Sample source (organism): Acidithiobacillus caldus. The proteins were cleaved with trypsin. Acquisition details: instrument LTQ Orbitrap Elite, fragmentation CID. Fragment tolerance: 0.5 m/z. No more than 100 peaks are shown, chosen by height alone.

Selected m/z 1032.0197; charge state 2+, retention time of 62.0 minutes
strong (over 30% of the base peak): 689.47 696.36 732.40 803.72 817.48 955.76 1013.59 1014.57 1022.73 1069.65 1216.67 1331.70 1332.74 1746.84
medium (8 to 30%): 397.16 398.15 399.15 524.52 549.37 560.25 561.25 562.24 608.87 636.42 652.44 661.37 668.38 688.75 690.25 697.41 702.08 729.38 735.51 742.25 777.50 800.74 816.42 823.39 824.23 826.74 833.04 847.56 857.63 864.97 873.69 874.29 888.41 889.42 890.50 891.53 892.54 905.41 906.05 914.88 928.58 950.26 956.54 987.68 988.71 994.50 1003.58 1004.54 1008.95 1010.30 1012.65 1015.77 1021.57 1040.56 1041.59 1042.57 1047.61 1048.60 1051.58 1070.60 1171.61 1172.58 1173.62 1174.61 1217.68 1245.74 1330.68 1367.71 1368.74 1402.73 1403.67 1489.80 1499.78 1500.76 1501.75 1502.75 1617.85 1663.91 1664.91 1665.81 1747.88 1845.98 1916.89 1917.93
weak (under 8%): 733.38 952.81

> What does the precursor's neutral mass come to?
2062.025 Da, from (m/z − 1.00728) × 2.

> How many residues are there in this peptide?
Number of residues: 18.

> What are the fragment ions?
y6 = 661.37 | y7 +A = 732.40 | y8 +D = 847.56 | y9 +F = 994.50 | y12 +PYL = 1367.71 | b5 = 549.37 | b6 +F = 696.36 | b8 +PY = 956.54 | b9 +L = 1069.65 | b10 +F = 1216.67 | b11 +D = 1331.70 | b12 +A = 1402.73 | b13 +S = 1489.80 | b14 +Q = 1617.85 | b15 +E = 1746.84 | b16 +V = 1845.98 | b17 +A = 1916.89 | b9-H2O = 1051.58 | a6 = 668.38 | a8 = 928.58 | a9 = 1041.59 | precursor-H2O++ = 1022.73 | b6 M+1 = 697.41 | y7 M+1 = 733.38 | b9 M+1 = 1070.60 | b10 M+1 = 1217.68 | b11 M+1 = 1332.74 | y12 M+1 = 1368.74 | b12 M+1 = 1403.67 | b15 M+1 = 1747.88 | b17 M+1 = 1917.93

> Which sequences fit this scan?
RAGYTFPYLFDASQEVAK (confidence 99%)

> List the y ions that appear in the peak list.
y6, y7, y8, y9 and y12.